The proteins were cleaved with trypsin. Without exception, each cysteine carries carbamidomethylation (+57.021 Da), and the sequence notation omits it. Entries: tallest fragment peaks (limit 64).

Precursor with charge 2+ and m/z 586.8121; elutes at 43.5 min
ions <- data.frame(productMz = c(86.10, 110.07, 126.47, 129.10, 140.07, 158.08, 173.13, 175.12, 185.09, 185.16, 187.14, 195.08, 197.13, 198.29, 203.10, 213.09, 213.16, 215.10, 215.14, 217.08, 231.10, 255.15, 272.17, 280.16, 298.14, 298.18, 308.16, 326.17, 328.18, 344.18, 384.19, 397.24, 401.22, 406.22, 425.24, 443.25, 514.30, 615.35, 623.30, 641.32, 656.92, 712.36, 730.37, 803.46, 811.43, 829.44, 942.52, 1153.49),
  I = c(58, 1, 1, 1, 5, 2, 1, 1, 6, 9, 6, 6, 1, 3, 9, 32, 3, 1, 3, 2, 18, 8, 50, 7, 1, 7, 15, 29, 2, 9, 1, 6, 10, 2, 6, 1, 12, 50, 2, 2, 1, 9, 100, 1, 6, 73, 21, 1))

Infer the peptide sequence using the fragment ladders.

Precursor: m/z 586.8121; charge: 2+; neutral mass: 1171.610 Da.

Beginning at water plus a proton (19.018), read the y ions from the C-terminus:
y1 175.12: +156.10 = R
y2 272.17: +97.05 = P
y3 401.22: +129.05 = E
y4 514.30: +113.08 = L/I
y5 615.35: +101.05 = T
y6 730.37: +115.02 = D
y7 829.44: +99.07 = V
y8 942.52: +113.08 = L/I
Final y -> MH+: 230.10 = a gap that may be E + T, or M + V (this step gives no order)

The b-ion series, read from the N-terminus, with a start of 1.007 (one proton):
b2 231.10: +230.09 = a gap that may be E + T, or M + V (this step gives no order)
b3 344.18: +113.08 = L/I
b4 443.25: +99.07 = V

So far the sequence reads {230.09}LVDTLEPR, with masses in place of the unread parts. Any L could be I.

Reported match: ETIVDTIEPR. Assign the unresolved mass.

230.09: ET, 230.090 by calculation
Peptide mass: 1171.608 Da (calculated).

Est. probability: 99%
Matched peaks: [(175.12, "y1"), (272.17, "y2"), (401.22, "y3"), (514.30, "y4"), (615.35, "y5"), (730.37, "y6"), (829.44, "y7"), (942.52, "y8"), (231.10, "b2"), (344.18, "b3"), (443.25, "b4"), (255.15, "y2-17"), (384.19, "y3-17"), (712.36, "y6-18"), (811.43, "y7-18"), (406.22, "y7-18^2"), (213.09, "b2-18"), (326.17, "b3-18"), (425.24, "b4-18"), (203.10, "a2"), (185.16, "internal-IV-28"), (187.14, "internal-TI-28"), (197.13, "internal-TI-18"), (213.16, "internal-IV"), (215.10, "internal-VD"), (215.14, "internal-TI"), (217.08, "internal-DT"), (328.18, "internal-IVD"), (86.10, "imm(L/I)")]